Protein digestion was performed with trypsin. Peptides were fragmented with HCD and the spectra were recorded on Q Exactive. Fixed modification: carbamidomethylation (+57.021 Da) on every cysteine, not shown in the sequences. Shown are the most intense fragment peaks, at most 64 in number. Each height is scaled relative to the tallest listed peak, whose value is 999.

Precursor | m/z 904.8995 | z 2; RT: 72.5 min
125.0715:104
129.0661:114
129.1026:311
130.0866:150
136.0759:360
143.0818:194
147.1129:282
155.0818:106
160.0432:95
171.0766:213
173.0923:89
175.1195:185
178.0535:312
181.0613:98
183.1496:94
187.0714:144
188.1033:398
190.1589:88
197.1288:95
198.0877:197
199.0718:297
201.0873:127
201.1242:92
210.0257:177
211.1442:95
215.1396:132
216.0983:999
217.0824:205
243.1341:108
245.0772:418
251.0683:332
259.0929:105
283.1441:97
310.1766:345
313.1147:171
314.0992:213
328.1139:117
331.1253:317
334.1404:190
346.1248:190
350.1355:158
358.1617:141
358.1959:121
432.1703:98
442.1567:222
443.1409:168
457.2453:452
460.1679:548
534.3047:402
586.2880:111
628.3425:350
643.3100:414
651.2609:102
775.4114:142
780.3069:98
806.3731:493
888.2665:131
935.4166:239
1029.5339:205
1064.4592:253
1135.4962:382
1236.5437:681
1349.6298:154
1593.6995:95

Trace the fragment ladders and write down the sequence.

Precursor: m/z 904.8995; charge: 2+; neutral mass: 1807.784 Da.

y series, read from the C-terminus, beginning at water plus a proton (19.018):
y1 147.1129: +128.0951 = K
y2 310.1766: +163.0637 = Y
y3 457.2453: +147.0687 = F
y4 586.2880: +129.0427 = E
y5 643.3100: +57.0220 = G
y6 806.3731: +163.0631 = Y
y7 935.4166: +129.0435 = E
y8 1064.4592: +129.0426 = E
y9 1135.4962: +71.0370 = A
y10 1236.5437: +101.0475 = T
y11 1349.6298: +113.0861 = L/I
y13 1593.6995: +244.0697 = a gap that may be D + E, or M(+15.99) + P (this step gives no order)
Taking the last y ion from MH+ leaves 215.09 = a gap that may be N + T, or Q + S (this step gives no order)

b series, N-terminal residue first, counted from a proton (1.007):
b2 216.0983: +215.0910 = a gap that may be N + T, or Q + S (this step gives no order)
b3 331.1253: +115.0270 = D
b4 460.1679: +129.0426 = E

Putting the steps together: [gap 215.0910]DELTAEEYGEFYK. This is not a full sequence. Each L may be isoleucine.

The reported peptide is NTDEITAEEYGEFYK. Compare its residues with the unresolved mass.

215.0910 Da is NT, whose residues add up to 215.091.
The whole peptide comes to 1807.779 Da, against 1807.784 measured.

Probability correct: 99%
Peaks accounted for: 129.1026 [y(1)-H2O], 130.0866 [y(1)-NH3], 136.0759 [immonium Y], 147.1129 [y(1)], 155.0818 [internal TA-H2O], 173.0923 [internal TA], 187.0714 [internal GE], 188.1033 [a(2)], 197.1288 [internal IT-H2O], 198.0877 [b(2)-H2O], 199.0718 [b(2)-NH3], 201.0873 [internal AE], 215.1396 [internal IT], 216.0983 [b(2)], 217.0824 [internal TD], 243.1341 [internal EI], 245.0772 [internal DE], 259.0929 [internal EE], 310.1766 [y(2)], 313.1147 [b(3)-H2O], 314.0992 [b(3)-NH3], 328.1139 [internal TDE-H2O], 331.1253 [b(3)], 334.1404 [internal GEF], 346.1248 [internal TDE], 350.1355 [internal EYG], 358.1617 [internal DEI], 432.1703 [a(4)], 442.1567 [b(4)-H2O], 443.1409 [b(4)-NH3], 457.2453 [y(3)], 460.1679 [b(4)], 586.2880 [y(4)], 643.3100 [y(5)], 806.3731 [y(6)], 935.4166 [y(7)], 1064.4592 [y(8)], 1135.4962 [y(9)], 1236.5437 [y(10)], 1349.6298 [y(11)], 1593.6995 [y(13)]